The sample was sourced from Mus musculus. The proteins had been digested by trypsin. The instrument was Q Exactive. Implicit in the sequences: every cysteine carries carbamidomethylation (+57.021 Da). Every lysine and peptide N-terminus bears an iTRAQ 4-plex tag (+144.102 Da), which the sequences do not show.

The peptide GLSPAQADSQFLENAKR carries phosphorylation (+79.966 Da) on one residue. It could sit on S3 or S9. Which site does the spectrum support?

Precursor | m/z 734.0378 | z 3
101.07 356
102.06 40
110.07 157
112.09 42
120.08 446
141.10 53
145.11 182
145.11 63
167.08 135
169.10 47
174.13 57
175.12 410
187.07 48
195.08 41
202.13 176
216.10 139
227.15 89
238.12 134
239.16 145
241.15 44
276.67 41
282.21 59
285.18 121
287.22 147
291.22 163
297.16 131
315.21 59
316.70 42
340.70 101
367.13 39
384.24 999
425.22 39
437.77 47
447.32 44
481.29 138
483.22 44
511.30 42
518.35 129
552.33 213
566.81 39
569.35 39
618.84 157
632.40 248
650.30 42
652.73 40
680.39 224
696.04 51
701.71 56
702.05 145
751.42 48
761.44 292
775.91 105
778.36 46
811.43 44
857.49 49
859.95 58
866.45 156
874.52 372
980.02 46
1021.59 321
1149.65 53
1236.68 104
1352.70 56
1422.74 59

The modification is on S3: GLS[+79.9663]PAQADSQFLENAKR. S3 fits y9++ at 618.84, y12++ at 775.91 and y9 at 1236.68; the alternative, S9, fails to.

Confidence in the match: almost certain
Annotated peaks: 101.07 Imm-Q; 102.06 Imm-E; 112.09 Imm-R-NH3; 120.08 Imm-F; 141.10 int. PA-CO; 145.11 cleaved tag; 169.10 int. PA; 174.13 a1; 175.12 y1; 187.07 int. AD; 202.13 b1; 216.10 int. SQ; 287.22 a2; 297.16 int. PAQ; 315.21 b2; 316.70 y4++; 384.24 b3-H3PO4; 437.77 y6++; 447.32 y2; 481.29 b4-H3PO4; 483.22 int. PAQAD; 511.30 y7++; 518.35 y3; 552.33 b5-H3PO4; 566.81 y8-NH3++; 618.84 y9++; 632.40 y4; 650.30 b5; 680.39 b6-H3PO4; 751.42 b7-H3PO4; 761.44 y5; 775.91 y12++; 778.36 b6; 811.43 y13++; 857.49 y6-NH3; 859.95 y14++; 866.45 b8-H3PO4; 874.52 y6; 1021.59 y7; 1149.65 y8; 1236.68 y9; 1422.74 y11